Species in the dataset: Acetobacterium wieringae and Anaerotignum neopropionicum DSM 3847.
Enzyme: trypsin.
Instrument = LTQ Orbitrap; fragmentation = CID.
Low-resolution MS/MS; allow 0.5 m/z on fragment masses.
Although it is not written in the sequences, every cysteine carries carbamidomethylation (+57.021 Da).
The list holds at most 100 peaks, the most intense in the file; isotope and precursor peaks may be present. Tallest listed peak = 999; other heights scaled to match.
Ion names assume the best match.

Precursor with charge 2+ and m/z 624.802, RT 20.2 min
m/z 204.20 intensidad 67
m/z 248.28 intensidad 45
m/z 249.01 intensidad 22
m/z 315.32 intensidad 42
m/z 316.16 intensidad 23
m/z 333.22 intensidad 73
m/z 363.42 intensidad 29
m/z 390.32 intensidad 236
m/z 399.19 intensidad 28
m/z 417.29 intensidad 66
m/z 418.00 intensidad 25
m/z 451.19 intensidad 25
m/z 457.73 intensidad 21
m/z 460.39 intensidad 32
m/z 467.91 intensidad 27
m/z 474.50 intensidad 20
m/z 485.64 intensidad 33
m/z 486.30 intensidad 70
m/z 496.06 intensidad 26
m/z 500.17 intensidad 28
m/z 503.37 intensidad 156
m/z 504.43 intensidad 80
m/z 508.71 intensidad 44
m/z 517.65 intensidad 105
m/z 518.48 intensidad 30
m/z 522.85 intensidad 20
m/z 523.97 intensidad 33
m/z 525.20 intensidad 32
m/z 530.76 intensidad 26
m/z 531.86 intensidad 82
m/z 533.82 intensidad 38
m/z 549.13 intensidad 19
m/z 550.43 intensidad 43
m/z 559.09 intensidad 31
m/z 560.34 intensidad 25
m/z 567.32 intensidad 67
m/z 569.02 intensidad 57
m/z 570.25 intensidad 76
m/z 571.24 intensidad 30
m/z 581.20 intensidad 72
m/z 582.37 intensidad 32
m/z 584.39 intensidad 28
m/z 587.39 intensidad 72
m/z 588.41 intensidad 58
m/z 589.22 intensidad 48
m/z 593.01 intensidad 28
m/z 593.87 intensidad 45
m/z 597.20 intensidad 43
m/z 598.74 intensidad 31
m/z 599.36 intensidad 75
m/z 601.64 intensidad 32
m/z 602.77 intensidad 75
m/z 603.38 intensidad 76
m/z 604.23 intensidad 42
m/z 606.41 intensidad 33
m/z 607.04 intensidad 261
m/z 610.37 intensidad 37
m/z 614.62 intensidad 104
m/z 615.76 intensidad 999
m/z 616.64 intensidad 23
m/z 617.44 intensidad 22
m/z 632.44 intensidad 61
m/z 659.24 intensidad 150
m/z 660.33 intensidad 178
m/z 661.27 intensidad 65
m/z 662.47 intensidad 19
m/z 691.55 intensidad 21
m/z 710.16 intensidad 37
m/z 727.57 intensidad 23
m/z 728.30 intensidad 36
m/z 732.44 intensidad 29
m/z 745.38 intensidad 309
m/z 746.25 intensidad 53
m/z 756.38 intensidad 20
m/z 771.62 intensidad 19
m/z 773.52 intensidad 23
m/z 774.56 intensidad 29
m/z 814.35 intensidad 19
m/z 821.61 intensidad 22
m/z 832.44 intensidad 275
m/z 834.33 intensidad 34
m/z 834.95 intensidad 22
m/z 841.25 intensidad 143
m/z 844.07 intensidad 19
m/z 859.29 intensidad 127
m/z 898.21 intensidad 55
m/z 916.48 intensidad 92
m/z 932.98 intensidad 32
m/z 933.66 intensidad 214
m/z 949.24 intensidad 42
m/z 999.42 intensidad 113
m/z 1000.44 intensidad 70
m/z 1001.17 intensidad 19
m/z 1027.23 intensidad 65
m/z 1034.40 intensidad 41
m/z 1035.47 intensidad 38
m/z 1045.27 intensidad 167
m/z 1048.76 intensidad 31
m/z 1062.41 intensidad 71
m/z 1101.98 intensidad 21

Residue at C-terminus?
Lysine [K].

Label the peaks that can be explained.
204.20 → y2
333.22 → y3
390.32 → y4
503.37 → y5
632.44 → y6
745.38 → y7
832.44 → y8
933.66 → y9
531.86 → y10²⁺
417.29 → b4
859.29 → b8
916.48 → b9
1045.27 → b10
399.19 → b4-H2O
599.36 → b6-H2O
841.25 → b8-H2O
615.76 → prec-H2O²⁺

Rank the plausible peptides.
1. GEETSIEIGEGK: 0.99

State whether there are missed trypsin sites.
None.